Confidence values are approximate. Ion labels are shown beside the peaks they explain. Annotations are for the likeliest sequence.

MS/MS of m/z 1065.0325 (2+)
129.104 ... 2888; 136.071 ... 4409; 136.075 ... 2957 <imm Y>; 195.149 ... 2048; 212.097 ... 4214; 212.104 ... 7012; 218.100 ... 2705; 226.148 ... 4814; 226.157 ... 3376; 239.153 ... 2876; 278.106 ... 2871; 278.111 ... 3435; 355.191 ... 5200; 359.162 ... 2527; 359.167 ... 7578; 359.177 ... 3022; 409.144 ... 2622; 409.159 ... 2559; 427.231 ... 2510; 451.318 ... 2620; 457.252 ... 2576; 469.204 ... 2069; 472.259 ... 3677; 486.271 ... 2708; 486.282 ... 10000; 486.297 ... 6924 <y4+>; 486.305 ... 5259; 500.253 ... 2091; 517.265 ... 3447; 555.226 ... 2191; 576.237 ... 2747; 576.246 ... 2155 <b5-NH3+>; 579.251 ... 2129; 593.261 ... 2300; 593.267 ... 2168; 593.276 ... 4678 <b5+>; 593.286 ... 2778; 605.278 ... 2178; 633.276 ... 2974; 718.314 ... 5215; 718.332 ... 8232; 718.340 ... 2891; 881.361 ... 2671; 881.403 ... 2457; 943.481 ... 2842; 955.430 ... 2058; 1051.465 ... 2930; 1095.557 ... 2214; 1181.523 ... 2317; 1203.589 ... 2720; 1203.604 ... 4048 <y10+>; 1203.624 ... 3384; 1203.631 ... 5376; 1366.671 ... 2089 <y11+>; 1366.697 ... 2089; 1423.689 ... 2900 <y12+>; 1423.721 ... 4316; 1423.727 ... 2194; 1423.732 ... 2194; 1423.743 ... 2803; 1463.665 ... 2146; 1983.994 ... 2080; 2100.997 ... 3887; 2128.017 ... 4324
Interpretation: AIYNMIGYPNFIMDPKEL
Posterior probability: 0.90
Other candidates: nothing close
Modified residues: none
Molecular formula: C99H149N21O27S2
Theoretical neutral mass: 2128.0373 Da
Error: +6.2 ppm
Bonds covered: 5 of 17
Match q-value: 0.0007
Protein: Endothelin-converting enzyme 1 (ECE1, P42892)
Protein positions: 499-516
Protein's organism: Homo sapiens
Observed mass: 2128.050 Da

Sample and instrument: Sample from Homo sapiens. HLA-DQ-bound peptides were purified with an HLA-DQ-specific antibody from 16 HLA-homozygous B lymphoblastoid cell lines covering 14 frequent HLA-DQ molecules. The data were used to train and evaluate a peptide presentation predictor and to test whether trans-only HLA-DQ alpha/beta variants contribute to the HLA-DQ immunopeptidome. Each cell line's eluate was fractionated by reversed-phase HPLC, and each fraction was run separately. Which protease was used? None; the peptides were measured undigested. The instrument in this experiment was TripleTOF 5600.